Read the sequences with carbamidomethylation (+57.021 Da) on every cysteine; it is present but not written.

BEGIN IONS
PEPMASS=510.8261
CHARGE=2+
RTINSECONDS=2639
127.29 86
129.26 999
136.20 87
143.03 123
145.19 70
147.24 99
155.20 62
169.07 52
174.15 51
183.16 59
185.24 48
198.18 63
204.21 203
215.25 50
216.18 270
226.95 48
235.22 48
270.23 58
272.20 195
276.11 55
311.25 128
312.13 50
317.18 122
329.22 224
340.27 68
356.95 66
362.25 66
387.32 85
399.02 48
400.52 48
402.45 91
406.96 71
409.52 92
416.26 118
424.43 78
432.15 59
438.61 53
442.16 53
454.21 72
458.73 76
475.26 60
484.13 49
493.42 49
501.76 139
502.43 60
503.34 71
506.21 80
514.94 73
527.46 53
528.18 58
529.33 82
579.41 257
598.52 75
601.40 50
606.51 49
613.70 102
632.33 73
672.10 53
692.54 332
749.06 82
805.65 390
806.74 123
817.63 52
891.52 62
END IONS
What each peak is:
- 129.26: y(1)-H2O
- 136.20: imm Y
- 147.24: y(1)
- 198.18: b(2)-H2O
- 204.21: y(2)
- 216.18: b(2)
- 311.25: b(3)-H2O
- 317.18: y(3)
- 329.22: b(3)
- 409.52: b(7)++
- 416.26: y(4)
- 424.43: b(4)-H2O
- 501.76: parent-H2O++
- 579.41: y(5)
- 692.54: y(6)
- 805.65: y(7)
- 806.74: y(7) M+1
- 817.63: b(7)
Possible peptides:
1) SKLLYVLGK [very strong]
Matched intensity: 55%
Bond coverage: 7 of 8
Stretches of unproven order: S1-K2

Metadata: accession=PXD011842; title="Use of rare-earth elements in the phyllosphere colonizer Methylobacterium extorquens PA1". The sample analysed here came from Methylorubrum extorquens PA1. The protein sample was treated with trypsin for digestion. How were the spectra acquired? On Orbitrap Fusion, using HCD. Expect fragment mass errors of up to 0.5 m/z.